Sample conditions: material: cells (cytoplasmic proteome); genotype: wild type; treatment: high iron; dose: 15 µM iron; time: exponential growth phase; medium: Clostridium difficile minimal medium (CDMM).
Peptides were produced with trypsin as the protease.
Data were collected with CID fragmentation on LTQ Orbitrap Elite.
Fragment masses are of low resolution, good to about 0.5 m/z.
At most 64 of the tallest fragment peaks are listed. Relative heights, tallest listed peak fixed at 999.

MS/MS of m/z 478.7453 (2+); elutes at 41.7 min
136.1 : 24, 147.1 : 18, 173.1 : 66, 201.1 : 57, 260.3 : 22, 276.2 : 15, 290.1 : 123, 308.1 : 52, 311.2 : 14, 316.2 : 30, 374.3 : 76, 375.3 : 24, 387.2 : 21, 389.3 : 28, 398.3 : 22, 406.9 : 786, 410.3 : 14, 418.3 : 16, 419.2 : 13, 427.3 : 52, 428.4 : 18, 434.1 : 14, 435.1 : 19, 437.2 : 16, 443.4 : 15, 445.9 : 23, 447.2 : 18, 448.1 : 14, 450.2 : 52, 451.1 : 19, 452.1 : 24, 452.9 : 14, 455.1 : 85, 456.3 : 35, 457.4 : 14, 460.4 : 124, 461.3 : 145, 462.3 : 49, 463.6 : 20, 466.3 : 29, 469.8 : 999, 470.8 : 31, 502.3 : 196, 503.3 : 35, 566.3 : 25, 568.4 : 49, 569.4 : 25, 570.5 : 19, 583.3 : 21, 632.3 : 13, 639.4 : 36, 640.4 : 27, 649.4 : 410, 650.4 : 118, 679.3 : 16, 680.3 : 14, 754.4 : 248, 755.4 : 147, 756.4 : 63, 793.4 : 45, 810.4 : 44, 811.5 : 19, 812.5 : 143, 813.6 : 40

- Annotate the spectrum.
  y1 at 147.1, y2 at 260.3, y3 at 374.3, y4 at 502.3, y5 at 649.4, y6 at 812.5, y6^2 at 406.9, b3 at 308.1, b4 at 455.1, b5 at 583.3, b7 at 810.4, b3-H2O at 290.1, b5-NH3 at 566.3, b7-NH3 at 793.4, a4 at 427.3, precursor-H2O^2 at 469.8, Y immonium at 136.1, y3+i at 375.3, b4+i at 456.3, y4+i at 503.3, y5+i at 650.4, b7+i at 811.5, y6+i at 813.6

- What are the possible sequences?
  GSYFQNLK (0.99)

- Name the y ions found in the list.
  y1, y2, y3, y4, y5 and y6.

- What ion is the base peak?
  m/z 469.8 = precursor-H2O^2; the whole peptide after loss of water.